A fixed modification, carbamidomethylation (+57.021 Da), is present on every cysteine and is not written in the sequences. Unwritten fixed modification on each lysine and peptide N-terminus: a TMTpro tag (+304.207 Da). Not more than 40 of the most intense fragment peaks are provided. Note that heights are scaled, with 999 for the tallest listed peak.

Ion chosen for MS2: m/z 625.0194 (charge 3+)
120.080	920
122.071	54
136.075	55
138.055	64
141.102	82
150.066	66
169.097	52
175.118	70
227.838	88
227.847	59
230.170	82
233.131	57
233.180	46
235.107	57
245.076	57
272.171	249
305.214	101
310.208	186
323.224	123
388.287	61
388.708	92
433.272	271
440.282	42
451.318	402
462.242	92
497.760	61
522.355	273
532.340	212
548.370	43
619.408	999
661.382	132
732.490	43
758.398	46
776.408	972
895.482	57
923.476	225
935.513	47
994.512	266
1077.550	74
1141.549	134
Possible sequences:
1. QVEDFAM[Oxidation]IPAK [0.99]
Elemental formula: C72[13C]14H139N15[15N]4O24S | Calculated mass: 1872.0312 Da | Precursor error: +2.7 ppm | Bonds covered: 10 of 10 | Source protein: DNA-directed RNA polymerase III subunit RPC3 (POLR3C, Q9BUI4) | Residues: 379-389 | Protein's organism: Homo sapiens
Assignments:
120.080	920 [imm(F)]
122.071	54 [?]
136.075	55 [?]
138.055	64 [?]
141.102	82 [internal PA-CO]
150.066	66 [?]
169.097	52 [internal PA]
175.118	70 [?]
227.838	88 [?]
227.847	59 [?]
230.170	82 [?]
233.131	57 [?]
233.180	46 [?]
235.107	57 [?]
245.076	57 [internal ED]
272.171	249 [?]
305.214	101 [cleaved tag]
310.208	186 [y(3)++]
323.224	123 [?]
388.287	61 [?]
388.708	92 [?]
433.272	271 [b(1)+]
440.282	42 [?]
451.318	402 [y(1)+]
462.242	92 [?]
497.760	61 [?]
522.355	273 [y(2)+]
532.340	212 [b(2)+]
548.370	43 [?]
619.408	999 [y(3)+]
661.382	132 [b(3)+]
732.490	43 [y(4)+]
758.398	46 [b(4)-H2O+]
776.408	972 [b(4)+]
895.482	57 [a(5)+]
923.476	225 [b(5)+]
935.513	47 [?]
994.512	266 [b(6)+]
1077.550	74 [b(7)-CH4SO+]
1141.549	134 [b(7)+]

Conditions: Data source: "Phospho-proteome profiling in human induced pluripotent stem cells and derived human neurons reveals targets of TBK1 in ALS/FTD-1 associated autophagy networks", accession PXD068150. This sample is of Homo sapiens origin. Sample conditions: method: TMTpro 18-plex, Orbitrap HCD MS2. Proteins were proteolysed with trypsin. The fragmentation method was HCD.